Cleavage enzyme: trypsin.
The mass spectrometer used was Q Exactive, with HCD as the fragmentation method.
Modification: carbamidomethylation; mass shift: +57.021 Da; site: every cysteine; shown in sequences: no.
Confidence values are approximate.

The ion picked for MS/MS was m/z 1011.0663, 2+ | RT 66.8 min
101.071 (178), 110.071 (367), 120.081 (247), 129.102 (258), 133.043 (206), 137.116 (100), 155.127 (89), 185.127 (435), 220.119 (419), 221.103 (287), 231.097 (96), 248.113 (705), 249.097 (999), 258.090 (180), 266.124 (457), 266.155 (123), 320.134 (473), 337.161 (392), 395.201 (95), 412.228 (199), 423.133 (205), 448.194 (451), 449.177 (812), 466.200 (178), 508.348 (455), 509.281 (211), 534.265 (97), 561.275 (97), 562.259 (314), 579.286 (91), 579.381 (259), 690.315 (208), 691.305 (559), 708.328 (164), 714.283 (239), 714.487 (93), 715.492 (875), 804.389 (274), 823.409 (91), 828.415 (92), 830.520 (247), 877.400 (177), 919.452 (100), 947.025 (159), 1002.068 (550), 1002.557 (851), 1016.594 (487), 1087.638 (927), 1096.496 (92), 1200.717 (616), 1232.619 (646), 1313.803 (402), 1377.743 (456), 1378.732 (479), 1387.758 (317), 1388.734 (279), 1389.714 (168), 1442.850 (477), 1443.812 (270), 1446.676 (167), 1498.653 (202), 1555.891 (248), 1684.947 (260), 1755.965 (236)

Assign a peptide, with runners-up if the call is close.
{"QHAEIEILAWDK[Label:13C(6)15N(2)]APILR[Label:13C(6)15N(4)]": "very strong, 99%"}

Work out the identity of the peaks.
ion	m/z
b2-NH3	249.097
y9	1087.638
y6	715.492
p-NH3 2+	1002.557
b4-NH3	449.177
b2-H2O	248.113
y10	1200.717
b6-NH3	691.305
p-H2O 2+	1002.068
y8	1016.594
y12	1442.850
b3-NH3	320.134
b2	266.124
y4	508.348
b4-H2O	448.194
y1	185.127
y11	1313.803
b3	337.161
imm(H)	110.071
b5-NH3	562.259
b7-NH3	804.389
y5	579.381
y7	830.520
b6-H2O	690.315
a1	101.071
b4	466.200
b6	708.328
y16 2+	947.025
b5-H2O	561.275
b5	579.286

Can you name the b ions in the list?
b2, b3, b4, b5 and b6.

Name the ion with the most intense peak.
The peak at m/z 249.097 comes from b2-NH3, that is, the first 2 residues (QH), charge 1+ after loss of ammonia.

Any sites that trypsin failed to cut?
None were missed.

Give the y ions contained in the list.
y1, y4, y5, y6, y7, y8, y9, y10, y11, y12 and y16.